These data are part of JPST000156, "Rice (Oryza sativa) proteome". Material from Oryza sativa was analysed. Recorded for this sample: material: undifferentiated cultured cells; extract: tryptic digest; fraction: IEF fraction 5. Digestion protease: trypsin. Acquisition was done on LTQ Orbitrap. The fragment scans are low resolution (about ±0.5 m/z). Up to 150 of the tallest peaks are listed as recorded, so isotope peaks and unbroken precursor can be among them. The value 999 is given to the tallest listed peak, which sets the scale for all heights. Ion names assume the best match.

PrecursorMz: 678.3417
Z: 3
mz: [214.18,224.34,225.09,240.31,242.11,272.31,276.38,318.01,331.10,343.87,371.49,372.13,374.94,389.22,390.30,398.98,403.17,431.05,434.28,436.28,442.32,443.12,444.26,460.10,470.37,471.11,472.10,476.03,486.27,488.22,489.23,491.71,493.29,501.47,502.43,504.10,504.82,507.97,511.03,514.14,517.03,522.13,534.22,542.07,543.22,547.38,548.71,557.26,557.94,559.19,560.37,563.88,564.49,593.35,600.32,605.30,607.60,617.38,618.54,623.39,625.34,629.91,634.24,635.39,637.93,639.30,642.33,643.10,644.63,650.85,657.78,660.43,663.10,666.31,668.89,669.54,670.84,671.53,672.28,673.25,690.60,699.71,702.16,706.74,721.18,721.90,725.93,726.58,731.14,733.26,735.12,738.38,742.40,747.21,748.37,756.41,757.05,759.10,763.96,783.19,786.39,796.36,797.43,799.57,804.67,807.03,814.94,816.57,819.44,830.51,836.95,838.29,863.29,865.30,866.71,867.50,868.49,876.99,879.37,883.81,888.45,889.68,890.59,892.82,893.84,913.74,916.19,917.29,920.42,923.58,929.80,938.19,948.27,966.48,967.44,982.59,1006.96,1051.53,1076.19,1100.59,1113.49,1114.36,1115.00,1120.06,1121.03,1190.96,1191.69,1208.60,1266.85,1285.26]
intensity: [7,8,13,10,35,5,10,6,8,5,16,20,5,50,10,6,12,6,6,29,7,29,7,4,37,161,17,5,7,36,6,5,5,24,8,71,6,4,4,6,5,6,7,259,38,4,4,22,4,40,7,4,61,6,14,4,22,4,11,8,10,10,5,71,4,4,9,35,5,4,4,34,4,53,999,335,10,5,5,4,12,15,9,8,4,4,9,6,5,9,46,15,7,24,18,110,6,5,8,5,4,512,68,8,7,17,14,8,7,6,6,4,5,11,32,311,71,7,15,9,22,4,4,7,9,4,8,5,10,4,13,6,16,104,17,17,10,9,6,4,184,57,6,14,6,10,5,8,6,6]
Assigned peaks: y13^2+ at 756.41; b4-H2O at 504.10; y5 at 635.39; y4 at 564.49; y3 at 436.28; y15^2+ at 888.45
Matches:
1. EQYTPFVSVYALAQC[Carbamidomethyl]TR: fairly high
PTMs: carbamidomethylation on C15 | Elemental formula: C91H137N23O28S | Theoretical neutral mass: 2031.9724 Da | Share of listed intensity explained: 7% | Bond coverage: 5 of 16